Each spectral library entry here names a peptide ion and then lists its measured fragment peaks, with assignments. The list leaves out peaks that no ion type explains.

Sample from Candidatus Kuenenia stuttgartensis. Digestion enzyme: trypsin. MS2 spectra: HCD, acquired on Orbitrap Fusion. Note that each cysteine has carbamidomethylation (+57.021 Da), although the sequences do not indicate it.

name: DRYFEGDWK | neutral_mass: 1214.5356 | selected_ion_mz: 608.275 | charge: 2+
ProductMz | Relative | Annotation
129.1031 | 11 | y1-H2O
130.0871 | 9 | y1-NH3
136.0765 | 2 | immonium Y
147.1137 | 14 | y1
159.0927 | 19 | immonium W
255.1103 | 5 | b2-NH3
272.1370 | 2 | b2
315.1834 | 3 | y2-H2O
316.1674 | 9 | y2-NH3
333.1940 | 36 | y2
418.1746 | 3 | b3-NH3
505.2436 | 4 | y4
550.7650 | 8 | y8^2
582.2705 | 3 | b4
599.2717 | 2 | precursor-H2O^2
634.2868 | 2 | y5
683.3191 | 2 | a5
711.3138 | 8 | b5
768.3354 | 15 | b6
781.3566 | 2 | y6
865.3523 | 2 | b7-H2O
866.3353 | 3 | b7-NH3
883.3633 | 100 | b7
944.4207 | 3 | y7
1041.4485 | 3 | a8
1069.4431 | 8 | b8
Probability correct: 0.99

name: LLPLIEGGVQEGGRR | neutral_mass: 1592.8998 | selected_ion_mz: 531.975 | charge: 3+
ProductMz | Relative | Annotation
175.1201 | 5 | y1
183.1504 | 33 | int. LP-CO
199.1818 | 29 | a2
211.1454 | 26 | int. LP
215.1403 | 3 | int. IE-CO
223.1365 | 2 | y4^2
227.1768 | 9 | b2
243.1353 | 1 | int. IE
324.2300 | 5 | b3
428.2419 | 1 | y4-NH3
429.7332 | 3 | y8^2
445.2655 | 3 | y4
453.2733 | 3 | int. PLIE
456.5869 | 25 | y13^3
458.2437 | 27 | y9^2
513.7606 | 4 | y10-H2O^2
522.7657 | 38 | y10^2
557.2816 | 2 | y5-NH3
570.3026 | 1 | y11-H2O^2
570.7954 | 2 | y11-NH3^2
574.3096 | 1 | y5
579.3081 | 94 | y11^2
635.8504 | 47 | y12^2
675.3721 | 2 | y13-H2O^2
675.8659 | 5 | y13-NH3^2
684.3771 | 100 | y13^2
685.3423 | 2 | y6-NH3
702.3688 | 1 | y6
740.9198 | 1 | y14^2
841.4310 | 1 | y8-NH3
898.4540 | 4 | y9-NH3
915.4802 | 3 | y9
1027.4969 | 4 | y10-NH3
1044.5232 | 2 | y10
1140.5825 | 2 | y11-NH3
Probability correct: 0.99

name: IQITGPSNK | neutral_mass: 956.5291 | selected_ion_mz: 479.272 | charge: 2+
ProductMz | Relative | Annotation
129.1030 | 69 | y1-H2O
130.0870 | 21 | y1-NH3
147.1137 | 41 | y1
214.1561 | 13 | a2
225.1246 | 23 | b2-NH3
242.1513 | 77 | b2
261.1569 | 12 | y2
413.7263 | 20 | y8-H2O^2
445.2428 | 24 | y4
502.2645 | 48 | y5
603.3128 | 78 | y6
716.3975 | 100 | y7
827.4293 | 25 | y8-NH3
844.4566 | 14 | y8
Probability correct: 0.99

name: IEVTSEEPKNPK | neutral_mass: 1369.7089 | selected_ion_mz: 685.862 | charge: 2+
ProductMz | Relative | Annotation
201.1244 | 13 | int. VT
215.1402 | 41 | a2
226.1563 | 15 | y2-H2O
243.1352 | 100 | b2
244.1668 | 21 | y2
340.1995 | 9 | y3-H2O
342.2042 | 13 | b3
358.2099 | 14 | y3
464.7426 | 11 | y8^2
515.2668 | 25 | y9^2
555.7953 | 8 | y10-H2O^2
564.8009 | 27 | y10^2
583.3591 | 46 | y5
620.3174 | 8 | y11-H2O^2
629.3219 | 12 | y11^2
712.4019 | 14 | y6
841.4457 | 16 | y7
928.4775 | 47 | y8
1029.5261 | 73 | y9
1128.5955 | 44 | y10
1257.6378 | 7 | y11
Probability correct: 0.99

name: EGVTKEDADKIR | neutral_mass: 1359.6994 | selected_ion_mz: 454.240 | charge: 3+
ProductMz | Relative | Annotation
159.0774 | 11 | a2
169.0619 | 21 | b2-H2O
175.1200 | 46 | y1
187.0725 | 21 | b2
200.1406 | 19 | y3-NH3^2
208.6539 | 15 | y3^2
212.1407 | 11 | int. TK-H2O
230.1512 | 36 | int. TK
258.1462 | 7 | b5^2
266.1676 | 17 | y4^2
268.1310 | 10 | b3-H2O
288.2047 | 60 | y2
292.6810 | 8 | y5-H2O^2
301.6863 | 45 | y5^2
359.1987 | 21 | y6^2
369.1788 | 19 | b4-H2O
373.1738 | 10 | int. KED
411.2286 | 8 | y11^3
414.7164 | 24 | y7-H2O^2
416.3002 | 78 | y3
423.7216 | 13 | y7^2
448.2391 | 57 | precursor-H2O^3
474.2222 | 15 | int. TKED
478.7644 | 7 | y8-H2O^2
479.2547 | 11 | y8-NH3^2
487.7694 | 52 | y8^2
514.3013 | 7 | y4-NH3
529.2883 | 12 | y9-H2O^2
531.3280 | 64 | y4
538.2937 | 61 | y9^2
602.3655 | 40 | y5
616.3384 | 12 | y11^2
626.3177 | 14 | b6-H2O
717.3931 | 52 | y6
741.3456 | 43 | b7-H2O
828.4257 | 17 | y7-H2O
846.4363 | 100 | y7
974.5312 | 9 | y8
Probability correct: 0.99

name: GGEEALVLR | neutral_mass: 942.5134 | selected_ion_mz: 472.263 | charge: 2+
ProductMz | Relative | Annotation
157.1345 | 4 | int. AL-CO
158.0934 | 3 | y1-NH3
159.0775 | 5 | int. GE-CO
175.1201 | 27 | y1
185.1296 | 4 | int. AL
185.1660 | 4 | int. LV-CO
187.0725 | 13 | int. GE
201.0882 | 4 | int. EA
213.1611 | 5 | int. LV
216.0992 | 5 | a3
231.0990 | 3 | int. EE-CO
241.0833 | 12 | int. EE-H2O
244.0942 | 20 | b3
259.0940 | 11 | int. EE
271.1780 | 11 | y2-NH3
284.1984 | 5 | int. ALV
288.2047 | 32 | y2
296.1622 | 2 | int. EAL-H2O
298.1051 | 2 | int. GEE-H2O
312.1207 | 6 | int. EEA-H2O
314.1729 | 3 | int. EAL
316.1157 | 4 | int. GEE
330.1313 | 3 | int. EEA
345.1423 | 2 | a4
355.1268 | 4 | b4-H2O
370.2469 | 4 | y3-NH3
373.1375 | 5 | b4
387.2736 | 52 | y3
426.1642 | 3 | b5-H2O
444.1751 | 3 | b5
500.3582 | 68 | y4
571.3959 | 100 | y5
682.4286 | 16 | y6-H2O
700.4392 | 76 | y6
811.4717 | 5 | y7-H2O
829.4824 | 8 | y7
Probability correct: 0.99